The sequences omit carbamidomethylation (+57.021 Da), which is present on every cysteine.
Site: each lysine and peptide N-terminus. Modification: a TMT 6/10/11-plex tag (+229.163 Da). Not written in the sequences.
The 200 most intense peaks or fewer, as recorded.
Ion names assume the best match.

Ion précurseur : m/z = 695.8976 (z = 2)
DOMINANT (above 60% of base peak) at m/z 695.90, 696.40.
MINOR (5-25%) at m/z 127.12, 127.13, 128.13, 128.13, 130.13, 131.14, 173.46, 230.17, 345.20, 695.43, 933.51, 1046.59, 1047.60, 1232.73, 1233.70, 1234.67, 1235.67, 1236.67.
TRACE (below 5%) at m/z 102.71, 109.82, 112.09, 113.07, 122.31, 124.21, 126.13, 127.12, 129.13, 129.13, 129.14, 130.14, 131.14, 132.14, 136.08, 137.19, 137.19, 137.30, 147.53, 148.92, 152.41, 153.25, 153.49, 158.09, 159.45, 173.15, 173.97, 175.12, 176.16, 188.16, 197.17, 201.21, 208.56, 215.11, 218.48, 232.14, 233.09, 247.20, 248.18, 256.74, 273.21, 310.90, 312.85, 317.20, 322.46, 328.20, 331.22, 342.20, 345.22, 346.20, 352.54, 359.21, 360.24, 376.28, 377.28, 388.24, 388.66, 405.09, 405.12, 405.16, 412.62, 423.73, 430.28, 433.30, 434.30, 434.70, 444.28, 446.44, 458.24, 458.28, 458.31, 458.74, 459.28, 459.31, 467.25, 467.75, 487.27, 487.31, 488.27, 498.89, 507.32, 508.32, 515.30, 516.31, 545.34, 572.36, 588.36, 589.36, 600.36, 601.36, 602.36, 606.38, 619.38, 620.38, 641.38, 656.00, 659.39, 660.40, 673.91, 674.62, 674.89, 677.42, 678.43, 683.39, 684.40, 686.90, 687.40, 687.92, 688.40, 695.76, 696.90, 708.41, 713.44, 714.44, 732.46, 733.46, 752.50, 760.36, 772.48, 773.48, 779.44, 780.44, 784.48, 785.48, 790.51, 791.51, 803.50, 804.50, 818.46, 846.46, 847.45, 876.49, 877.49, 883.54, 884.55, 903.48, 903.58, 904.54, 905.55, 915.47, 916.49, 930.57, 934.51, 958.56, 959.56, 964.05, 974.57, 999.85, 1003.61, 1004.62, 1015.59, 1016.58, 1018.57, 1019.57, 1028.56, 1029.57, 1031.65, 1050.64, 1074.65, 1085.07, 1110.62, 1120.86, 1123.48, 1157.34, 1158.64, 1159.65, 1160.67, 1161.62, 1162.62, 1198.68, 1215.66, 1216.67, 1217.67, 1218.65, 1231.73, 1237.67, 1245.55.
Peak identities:
175.12,y1
232.14,y2
345.22,y3
458.31,y4
545.34,y5
708.41,y6
779.44,y7
876.49,y8
1046.59,y10
345.20,b1
458.28,b2
515.30,b3
683.39,b5
846.46,b6
1159.65,b9
1216.67,b10
158.09,y1-NH3
215.11,y2-NH3
328.20,y3-NH3
1029.57,y10-NH3
915.47,b7-H2O
1028.56,b8-H2O
317.20,a1
430.28,a2
487.31,a3
818.46,a6
112.09,immonium R-NH3
136.08,immonium Y
230.17,tag ion
126.13,tag reporter
127.12,tag reporter
127.12,tag reporter
127.13,tag reporter
128.13,tag reporter
128.13,tag reporter
129.13,tag reporter
129.13,tag reporter
129.14,tag reporter
130.13,tag reporter
130.14,tag reporter
131.14,tag reporter
131.14,tag reporter
132.14,tag reporter 13C
346.20,b1 13C
516.31,b3 13C
684.40,b5 13C
780.44,y7 13C
847.45,b6 13C
877.49,y8 13C
916.49,b7-H2O 13C
1047.60,y10 13C
1217.67,b10 13C
Suggested sequence: DLGPAYSILGR
ID confidence: 99%
Lower-ranked matches: nothing close
Chemical formula: C60[13C]4H104N15[15N]O18 | Bond coverage: 10 of 10 | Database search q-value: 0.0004 | From protein: Ciliary microtubule associated protein 1A (CIMAP1A, Q96PU9) | Position in protein: 82-92 | Precursor neutral mass: 1389.781 Da

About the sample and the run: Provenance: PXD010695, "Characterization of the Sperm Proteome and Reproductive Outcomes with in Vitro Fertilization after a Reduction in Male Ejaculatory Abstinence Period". Sample species: Homo sapiens. Sample conditions: material: sperm from semen; clinical group: normal. Digest: trypsin. Fragment spectra were generated by HCD and measured on Orbitrap Fusion.